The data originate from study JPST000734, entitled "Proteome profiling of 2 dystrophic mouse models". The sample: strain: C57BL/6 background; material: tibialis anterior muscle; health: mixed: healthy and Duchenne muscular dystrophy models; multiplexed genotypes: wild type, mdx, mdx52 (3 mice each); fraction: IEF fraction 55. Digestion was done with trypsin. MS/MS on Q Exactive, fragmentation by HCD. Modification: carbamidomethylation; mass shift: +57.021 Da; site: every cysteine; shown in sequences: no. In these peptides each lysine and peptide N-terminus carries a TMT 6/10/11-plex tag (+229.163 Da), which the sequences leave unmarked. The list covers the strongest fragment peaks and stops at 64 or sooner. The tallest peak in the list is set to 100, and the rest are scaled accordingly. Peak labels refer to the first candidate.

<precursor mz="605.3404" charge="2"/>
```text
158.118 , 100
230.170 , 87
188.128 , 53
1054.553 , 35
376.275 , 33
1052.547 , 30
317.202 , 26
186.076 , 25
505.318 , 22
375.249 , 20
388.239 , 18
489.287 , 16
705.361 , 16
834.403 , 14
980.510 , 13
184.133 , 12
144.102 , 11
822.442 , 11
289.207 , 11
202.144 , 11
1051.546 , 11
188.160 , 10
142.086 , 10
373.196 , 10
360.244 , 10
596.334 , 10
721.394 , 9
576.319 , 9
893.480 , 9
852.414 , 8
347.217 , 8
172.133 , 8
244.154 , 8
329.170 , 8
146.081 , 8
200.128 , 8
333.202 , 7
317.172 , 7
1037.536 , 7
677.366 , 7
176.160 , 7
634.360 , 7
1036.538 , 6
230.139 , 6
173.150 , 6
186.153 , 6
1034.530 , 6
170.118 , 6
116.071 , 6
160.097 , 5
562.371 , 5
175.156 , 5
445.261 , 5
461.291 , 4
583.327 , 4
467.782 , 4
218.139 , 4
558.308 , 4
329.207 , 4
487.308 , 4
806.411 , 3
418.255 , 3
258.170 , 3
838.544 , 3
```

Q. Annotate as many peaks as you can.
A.
* 230.170 = intact tag
* 289.207 = a1
* 317.202 = b1
* 360.244 = a2
* 376.275 = y1
* 388.239 = b2
* 461.291 = a3
* 487.308 = y2-H2O
* 489.287 = b3
* 505.318 = y2
* 558.308 = b4-H2O
* 576.319 = b4
* 596.334 = parent-H2O^2
* 634.360 = y3
* 677.366 = a5
* 705.361 = b5
* 721.394 = y4
* 806.411 = a6
* 822.442 = y5
* 834.403 = b6
* 893.480 = y6

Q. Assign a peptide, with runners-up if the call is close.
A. SATSEEK
Reliability: 0.99

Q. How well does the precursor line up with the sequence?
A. +0.7 ppm, based on a calculated m/z of 605.3400.